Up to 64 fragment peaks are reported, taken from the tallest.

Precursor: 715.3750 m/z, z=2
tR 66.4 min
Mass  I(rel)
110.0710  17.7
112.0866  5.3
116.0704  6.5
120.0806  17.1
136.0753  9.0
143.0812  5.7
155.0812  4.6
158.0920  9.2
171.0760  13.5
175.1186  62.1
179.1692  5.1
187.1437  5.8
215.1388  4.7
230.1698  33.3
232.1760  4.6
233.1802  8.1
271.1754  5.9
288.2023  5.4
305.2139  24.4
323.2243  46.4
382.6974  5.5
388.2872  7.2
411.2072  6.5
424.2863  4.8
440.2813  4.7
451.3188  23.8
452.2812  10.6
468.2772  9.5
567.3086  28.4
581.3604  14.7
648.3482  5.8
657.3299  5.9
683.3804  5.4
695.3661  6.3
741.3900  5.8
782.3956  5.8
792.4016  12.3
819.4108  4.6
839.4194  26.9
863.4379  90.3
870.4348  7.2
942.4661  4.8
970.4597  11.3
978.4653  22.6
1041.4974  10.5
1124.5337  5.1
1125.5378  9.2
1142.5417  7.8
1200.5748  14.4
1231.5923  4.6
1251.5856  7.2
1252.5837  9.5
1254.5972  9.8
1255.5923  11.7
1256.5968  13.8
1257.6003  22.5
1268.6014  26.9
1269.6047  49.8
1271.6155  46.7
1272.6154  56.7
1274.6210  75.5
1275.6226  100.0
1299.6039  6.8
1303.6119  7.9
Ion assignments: 112.0866 (immonium R-17); 120.0806 (immonium F); 158.0920 (y(1)-17); 175.1186 (y(1)); 271.1754 (y(2)-17); 288.2023 (y(2)); 305.2139 (whole tag); 424.2863 (a(1)); 452.2812 (b(1)); 567.3086 (b(2)); 648.3482 (y(6)); 695.3661 (b(4)); 782.3956 (b(5)); 792.4016 (y(8)); 839.4194 (b(6)); 863.4379 (y(9)); 942.4661 (a(7)); 970.4597 (b(7)); 978.4653 (y(10)); 1041.4974 (b(8)); 1124.5337 (b(9)-18); 1142.5417 (b(9))
Match: [+304.2071]-FDAGSGMATIR (prob. 0.99)
PTMs: a TMTpro tag on the N-terminus; Bond coverage: 10 of 10; Observed mass: 1428.735 Da

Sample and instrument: Material from Homo sapiens was analysed. Protease: trypsin. Setup: Orbitrap Exploris 480, HCD.